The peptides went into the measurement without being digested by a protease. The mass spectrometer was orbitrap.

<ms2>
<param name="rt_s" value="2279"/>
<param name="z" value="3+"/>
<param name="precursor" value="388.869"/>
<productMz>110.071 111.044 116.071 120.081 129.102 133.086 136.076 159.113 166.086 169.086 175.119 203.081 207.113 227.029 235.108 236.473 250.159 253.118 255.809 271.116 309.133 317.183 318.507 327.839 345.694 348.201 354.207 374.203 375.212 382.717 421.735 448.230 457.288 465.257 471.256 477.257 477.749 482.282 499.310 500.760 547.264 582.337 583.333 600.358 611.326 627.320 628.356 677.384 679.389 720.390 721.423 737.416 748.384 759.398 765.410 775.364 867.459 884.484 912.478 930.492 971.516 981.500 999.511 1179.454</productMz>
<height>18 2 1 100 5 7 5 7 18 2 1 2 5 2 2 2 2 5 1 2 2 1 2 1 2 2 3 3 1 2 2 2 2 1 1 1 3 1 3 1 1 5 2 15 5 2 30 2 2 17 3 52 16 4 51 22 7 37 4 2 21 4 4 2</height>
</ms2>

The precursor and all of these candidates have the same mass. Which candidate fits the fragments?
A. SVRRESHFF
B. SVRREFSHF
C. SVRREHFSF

Choice C, SVRREHFSF. The b and y ion matches total 5 for A, 5 for B and 8 for C.

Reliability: 0.99
What each peak is:
H immonium	110.071
F immonium	120.081
a2	159.113
y1	166.086
y2-H2O	235.108
b4++	250.159
y2	253.118
b6-H2O++	374.203
b7-NH3++	448.230
b4-NH3	482.282
b4	499.310
a5	600.358
b5-NH3	611.326
b5	628.356
a6	737.416
b6-NH3	748.384
b6	765.410
a7	884.484
b7	912.478
a8	971.516
b8-H2O	981.500
b8	999.511